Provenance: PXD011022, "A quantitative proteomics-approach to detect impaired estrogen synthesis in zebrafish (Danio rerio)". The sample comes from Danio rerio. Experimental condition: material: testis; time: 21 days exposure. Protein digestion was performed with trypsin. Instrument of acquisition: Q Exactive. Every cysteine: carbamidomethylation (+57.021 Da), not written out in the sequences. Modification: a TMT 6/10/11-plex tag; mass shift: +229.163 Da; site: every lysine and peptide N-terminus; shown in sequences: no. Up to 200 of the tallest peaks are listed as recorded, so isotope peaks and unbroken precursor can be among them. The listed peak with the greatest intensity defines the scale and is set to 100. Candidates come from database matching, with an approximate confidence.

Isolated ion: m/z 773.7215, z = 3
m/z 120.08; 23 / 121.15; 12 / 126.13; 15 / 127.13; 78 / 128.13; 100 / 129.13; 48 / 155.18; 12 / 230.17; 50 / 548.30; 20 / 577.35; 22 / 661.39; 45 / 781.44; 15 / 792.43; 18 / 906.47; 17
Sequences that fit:
  GGFGLMGGAGGGGAFDGFGSGK (prob. 90%)
Modified residues: only the fixed ones | Elemental formula: C97[13C]8H157N25[15N]2O30S | Calculated monoisotopic mass: 2318.1519 Da | Bonds covered: 6 of 21 | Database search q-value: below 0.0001 | From protein: A kinase (PRKA) anchor protein 8-like (akap8l, A0A0H2UKW6) | Precursor neutral mass: 2318.143 Da
Matched peaks:
128.13 → tag reporter
127.13 → tag reporter
230.17 → cleaved tag
129.13 → tag reporter
661.39 → b5
120.08 → F immonium
577.35 → y4
548.30 → b4
792.43 → b6
906.47 → b8
781.44 → y6
126.13 → tag reporter